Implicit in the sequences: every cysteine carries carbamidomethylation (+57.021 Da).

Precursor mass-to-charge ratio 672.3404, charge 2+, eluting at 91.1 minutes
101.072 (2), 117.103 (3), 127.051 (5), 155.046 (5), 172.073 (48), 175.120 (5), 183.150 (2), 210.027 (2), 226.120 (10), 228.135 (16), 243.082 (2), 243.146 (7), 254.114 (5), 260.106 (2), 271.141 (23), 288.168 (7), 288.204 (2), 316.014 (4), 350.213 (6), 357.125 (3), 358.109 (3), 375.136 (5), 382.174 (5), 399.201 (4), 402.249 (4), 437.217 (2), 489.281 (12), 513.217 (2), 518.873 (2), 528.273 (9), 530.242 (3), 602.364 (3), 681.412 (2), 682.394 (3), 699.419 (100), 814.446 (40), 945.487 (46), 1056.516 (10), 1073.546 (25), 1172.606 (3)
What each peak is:
175.120 → y1 +R
288.204 → y2 +L
402.249 → y3 +N
489.281 → y4 +S
602.364 → y5 +I
699.419 → y6 +P
350.213 → y6 2+
814.446 → y7 +D
945.487 → y8 +M
1073.546 → y9 +Q
1172.606 → y10 +V
172.073 → b2 +GN
271.141 → b3 +V
399.201 → b4 +Q
530.242 → b5 +M
681.412 → y6-H2O
682.394 → y6-NH3
1056.516 → y9-NH3
528.273 → y9-H2O 2+
155.046 → b2-NH3
254.114 → b3-NH3
382.174 → b4-NH3
513.217 → b5-NH3
243.146 → a3
228.135 → VQ internal
260.106 → QM internal
375.136 → QMD internal
101.072 → imm. Q
Peptide matches:
  GNVQMDPISNLR (prob. 99%)
Modifications: none | Calculated mass: 1342.6663 Da | Intensity explained: 90% | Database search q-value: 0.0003 | From protein: ATP-dependent DEAD/H RNA helicase (Tc00.1047053508153.1050, Q4E5Z1) | Location: 1728-1739 | Protein's organism: Trypanosoma cruzi | Stretches of unproven order: G1-N2

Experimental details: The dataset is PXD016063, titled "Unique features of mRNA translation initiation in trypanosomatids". Species listed for the study: Leishmania tarentolae and Trypanosoma cruzi strain CL Brener. Digest: trypsin. Measured on Q Exactive.